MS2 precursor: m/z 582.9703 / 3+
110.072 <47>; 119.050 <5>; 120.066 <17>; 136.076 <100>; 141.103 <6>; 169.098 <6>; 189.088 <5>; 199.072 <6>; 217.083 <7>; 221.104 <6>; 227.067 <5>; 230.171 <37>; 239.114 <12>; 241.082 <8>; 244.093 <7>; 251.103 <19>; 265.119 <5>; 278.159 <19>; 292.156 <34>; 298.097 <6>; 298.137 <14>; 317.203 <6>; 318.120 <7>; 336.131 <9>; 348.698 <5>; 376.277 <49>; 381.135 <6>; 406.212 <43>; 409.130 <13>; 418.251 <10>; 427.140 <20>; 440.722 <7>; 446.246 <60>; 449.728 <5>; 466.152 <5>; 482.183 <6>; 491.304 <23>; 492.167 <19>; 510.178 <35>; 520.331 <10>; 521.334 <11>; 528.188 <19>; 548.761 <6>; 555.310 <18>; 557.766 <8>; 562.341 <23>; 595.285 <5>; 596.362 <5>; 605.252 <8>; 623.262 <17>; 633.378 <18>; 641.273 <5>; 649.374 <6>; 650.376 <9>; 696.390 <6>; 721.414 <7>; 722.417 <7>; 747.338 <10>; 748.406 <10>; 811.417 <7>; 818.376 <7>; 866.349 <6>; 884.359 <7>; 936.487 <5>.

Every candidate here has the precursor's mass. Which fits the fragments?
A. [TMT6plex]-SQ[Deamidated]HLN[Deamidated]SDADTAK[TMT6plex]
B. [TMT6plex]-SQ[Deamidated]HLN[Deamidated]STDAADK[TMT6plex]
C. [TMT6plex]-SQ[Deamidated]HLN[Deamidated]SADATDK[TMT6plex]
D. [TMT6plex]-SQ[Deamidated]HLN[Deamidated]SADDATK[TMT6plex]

[TMT6plex]-SQ[Deamidated]HLN[Deamidated]STDAADK[TMT6plex] (B). How many b and y ions match? 10 for A, 15 for B, 11 for C and 10 for D.

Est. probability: 99%
Fragment ions: {"Imm-H": 110.072, "int ST": 189.088, "int TD-H2O": 199.072, "int TD": 217.083, "intact tag": 230.171, "b3++": 292.156, "b1+": 317.203, "b4++": 348.698, "y1+": 376.277, "b5++": 406.212, "a2+": 418.251, "b6-H2O++": 440.722, "b2+": 446.246, "b6++": 449.728, "y2+": 491.304, "b8-H2O++": 548.761, "a3+": 555.310, "b8++": 557.766, "y3+": 562.341, "y4+": 633.378, "b4+": 696.390, "y5+": 748.406, "b5+": 811.417, "y7+": 936.487}